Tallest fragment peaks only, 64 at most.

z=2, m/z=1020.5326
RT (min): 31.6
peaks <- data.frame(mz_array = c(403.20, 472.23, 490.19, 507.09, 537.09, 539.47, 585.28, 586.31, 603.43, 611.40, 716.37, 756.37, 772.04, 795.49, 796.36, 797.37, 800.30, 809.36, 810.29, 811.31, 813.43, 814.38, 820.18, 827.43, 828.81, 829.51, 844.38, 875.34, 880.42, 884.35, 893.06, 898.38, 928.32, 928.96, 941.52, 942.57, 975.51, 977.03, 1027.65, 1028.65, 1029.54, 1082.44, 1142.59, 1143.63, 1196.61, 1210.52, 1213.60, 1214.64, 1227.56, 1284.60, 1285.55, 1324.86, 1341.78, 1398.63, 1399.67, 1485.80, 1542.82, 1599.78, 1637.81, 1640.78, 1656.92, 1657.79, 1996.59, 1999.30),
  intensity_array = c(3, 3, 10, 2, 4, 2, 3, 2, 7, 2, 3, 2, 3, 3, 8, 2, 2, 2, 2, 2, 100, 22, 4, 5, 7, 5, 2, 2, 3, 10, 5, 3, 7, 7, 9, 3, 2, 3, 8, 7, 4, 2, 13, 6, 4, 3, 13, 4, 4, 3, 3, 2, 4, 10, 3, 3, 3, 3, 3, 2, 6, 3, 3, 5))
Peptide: LAAQGGGSGGAANSKPLLSGGNR [high, 99%]
Modified residues: none
Calculated monoisotopic mass: 2039.0508 Da
Error: -0.1 ppm
Matched intensity: 76%
Cleavages seen: 16 of 22
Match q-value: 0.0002
Organism: Trypanosoma cruzi
Annotated peaks:
y8 813.43
y8 M+1 814.38
y12 1213.60
y11 1142.59
y15 1398.63
y5 490.19
y20-H2O 2+ or y20-NH3 2+ 884.35
y9 941.52
y8-NH3 796.36
y6 603.43
y11 M+1 1143.63
y19 1656.92
y20 2+ 893.06
b11 827.43
y12 M+1 1214.64
y12-NH3 1196.61
y14 1341.78
b15 1227.56
y16 1485.80
y7 716.37
y15 M+1 1399.67
y19 M+1 1657.79
y17 1542.82
b12-H2O 880.42
b12 898.38
y4 403.20
b15-NH3 1210.52
y18 1599.78
y9 M+1 942.57
b19 1637.81
y17 2+ 772.04
y13 1284.60
y5-H2O 472.23
y6-H2O 585.28
y8-H2O 795.49
b11-H2O 809.36
b14-NH3 1082.44
b10 756.37
y8-NH3 M+1 797.37

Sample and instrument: The sample was obtained from Trypanosoma cruzi Dm28c. Sample details: strain: Dm28c; genotype: wild type. Proteins were cut into peptides with trypsin. Instrument: LTQ Orbitrap XL ETD. Low-resolution MS/MS; allow 0.5 m/z on fragment masses.